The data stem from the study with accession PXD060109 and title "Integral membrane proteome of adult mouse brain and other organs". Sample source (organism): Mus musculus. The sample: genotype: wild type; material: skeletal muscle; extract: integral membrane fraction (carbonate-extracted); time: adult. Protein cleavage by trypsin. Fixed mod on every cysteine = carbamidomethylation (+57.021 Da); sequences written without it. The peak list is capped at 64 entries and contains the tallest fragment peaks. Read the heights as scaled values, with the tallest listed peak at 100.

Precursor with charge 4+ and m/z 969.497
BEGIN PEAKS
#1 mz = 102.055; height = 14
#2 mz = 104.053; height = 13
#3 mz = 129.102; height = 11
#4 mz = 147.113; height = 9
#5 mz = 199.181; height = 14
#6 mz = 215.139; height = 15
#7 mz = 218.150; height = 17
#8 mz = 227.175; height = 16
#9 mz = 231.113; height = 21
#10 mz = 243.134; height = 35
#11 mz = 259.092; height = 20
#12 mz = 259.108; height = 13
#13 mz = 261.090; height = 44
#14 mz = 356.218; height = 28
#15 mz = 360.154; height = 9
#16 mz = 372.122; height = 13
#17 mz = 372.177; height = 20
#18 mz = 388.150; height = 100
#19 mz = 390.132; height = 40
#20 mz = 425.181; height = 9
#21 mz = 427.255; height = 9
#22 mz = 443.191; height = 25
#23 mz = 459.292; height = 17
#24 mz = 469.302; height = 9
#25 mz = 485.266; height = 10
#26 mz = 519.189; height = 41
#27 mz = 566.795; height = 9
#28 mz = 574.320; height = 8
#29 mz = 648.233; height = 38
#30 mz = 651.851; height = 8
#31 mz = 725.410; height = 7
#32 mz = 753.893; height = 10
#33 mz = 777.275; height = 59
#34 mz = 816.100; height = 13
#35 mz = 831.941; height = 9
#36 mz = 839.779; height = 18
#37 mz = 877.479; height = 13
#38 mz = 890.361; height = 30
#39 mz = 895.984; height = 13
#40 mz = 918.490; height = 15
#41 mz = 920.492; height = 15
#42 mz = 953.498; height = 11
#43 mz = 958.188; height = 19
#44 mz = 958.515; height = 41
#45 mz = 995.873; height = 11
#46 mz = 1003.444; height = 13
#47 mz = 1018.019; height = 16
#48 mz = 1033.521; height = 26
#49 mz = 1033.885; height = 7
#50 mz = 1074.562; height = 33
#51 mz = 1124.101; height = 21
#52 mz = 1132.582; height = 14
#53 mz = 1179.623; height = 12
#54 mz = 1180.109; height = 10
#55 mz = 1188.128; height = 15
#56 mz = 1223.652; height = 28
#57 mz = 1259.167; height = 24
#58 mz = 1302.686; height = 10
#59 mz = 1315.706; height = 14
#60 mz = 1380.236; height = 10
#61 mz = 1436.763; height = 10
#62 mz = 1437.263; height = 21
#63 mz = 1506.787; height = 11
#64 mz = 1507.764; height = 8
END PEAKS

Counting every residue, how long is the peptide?
36 residues in total.

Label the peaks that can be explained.
102.06 is immonium E; 104.05 is immonium M; 129.10 is y1-H2O; 147.11 is y1; 199.18 is int. LI-CO; 215.14 is int. EL-CO; 218.15 is y2; 227.18 is int. LI; 231.11 is a2; 243.13 is int. EL; 259.09 is int. EE; 259.11 is b2; 261.09 is int. EM; 356.22 is int. ELI; 360.15 is a3; 372.12 is int. EME-H2O; 372.18 is int. EEL; 388.15 is b3; 390.13 is int. EME; 427.26 is int. LELA; 459.29 is y5; 469.30 is int. ELIL; 519.19 is b4; 566.80 is y11²⁺; 574.32 is y6; 648.23 is b5; 651.85 is y13²⁺; 753.89 is y15²⁺; 777.28 is b6; 816.10 is y24³⁺; 831.94 is y17²⁺; 839.78 is y25³⁺; 877.48 is y26³⁺; 890.36 is b7; 895.98 is y18²⁺; 918.49 is y9; 920.49 is y27³⁺; 953.50 is y19²⁺; 958.19 is y28³⁺; 958.52 is y28³⁺ isotope; 995.87 is y29³⁺; 1003.44 is b8; 1018.02 is y20²⁺; 1033.52 is y10; 1074.56 is y21²⁺; 1124.10 is y22²⁺; 1132.58 is y11; 1179.62 is y23-NH3²⁺; 1188.13 is y23²⁺; 1223.65 is y24²⁺; 1259.17 is y25²⁺; 1302.69 is y13; 1315.71 is y26²⁺; 1380.24 is y27²⁺; 1436.76 is y28²⁺; 1437.26 is y28²⁺ isotope; 1506.79 is y15

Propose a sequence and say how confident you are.
(pyro)-QFEMEELILELAAQVLEDKGVGFGLVDSEKDAAVAK, 99%

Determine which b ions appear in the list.
b2, b3, b4, b5, b6, b7 and b8.

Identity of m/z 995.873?
mz=995.873; ion=y29³⁺; description=the last 29 residues (ILELAAQVLEDKGVGFGLVDSEKDAAVAK), charge 3+